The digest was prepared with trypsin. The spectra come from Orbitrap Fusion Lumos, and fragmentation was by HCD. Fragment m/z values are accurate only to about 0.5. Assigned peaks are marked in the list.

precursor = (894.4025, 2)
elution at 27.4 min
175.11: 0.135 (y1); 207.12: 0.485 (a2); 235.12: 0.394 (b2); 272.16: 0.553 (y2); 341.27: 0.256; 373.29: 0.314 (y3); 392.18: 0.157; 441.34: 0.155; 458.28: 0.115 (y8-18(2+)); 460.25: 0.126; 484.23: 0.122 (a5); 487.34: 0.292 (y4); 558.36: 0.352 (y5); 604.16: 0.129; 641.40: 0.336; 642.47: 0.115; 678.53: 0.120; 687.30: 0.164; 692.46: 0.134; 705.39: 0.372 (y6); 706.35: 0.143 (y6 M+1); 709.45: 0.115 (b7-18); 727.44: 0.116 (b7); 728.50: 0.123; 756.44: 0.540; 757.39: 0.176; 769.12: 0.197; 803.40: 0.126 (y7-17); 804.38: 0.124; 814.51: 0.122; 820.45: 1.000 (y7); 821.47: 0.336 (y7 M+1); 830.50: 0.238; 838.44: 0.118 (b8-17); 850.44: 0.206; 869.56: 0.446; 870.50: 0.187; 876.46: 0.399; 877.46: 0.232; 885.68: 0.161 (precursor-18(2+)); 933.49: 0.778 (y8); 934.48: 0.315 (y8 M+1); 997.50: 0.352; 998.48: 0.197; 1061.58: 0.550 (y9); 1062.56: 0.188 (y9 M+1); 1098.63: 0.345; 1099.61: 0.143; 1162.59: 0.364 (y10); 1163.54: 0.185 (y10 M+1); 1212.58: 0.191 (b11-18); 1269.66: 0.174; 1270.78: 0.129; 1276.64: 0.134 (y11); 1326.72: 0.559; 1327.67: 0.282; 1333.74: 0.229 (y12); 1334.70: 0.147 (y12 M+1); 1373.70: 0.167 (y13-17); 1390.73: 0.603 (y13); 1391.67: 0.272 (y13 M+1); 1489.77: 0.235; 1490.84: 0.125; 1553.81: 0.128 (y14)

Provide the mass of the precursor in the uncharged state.
It comes to 1786.790 Da, via (m/z − 1.00728) × 2.

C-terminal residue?
That is arginine (R).

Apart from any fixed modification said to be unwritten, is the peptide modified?
Yes: oxidation on M11.

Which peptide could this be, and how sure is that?
AYYGGNTQIDM(ox)ANTPR
Confidence in the match: very high, 99%

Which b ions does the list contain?
b2 and b7.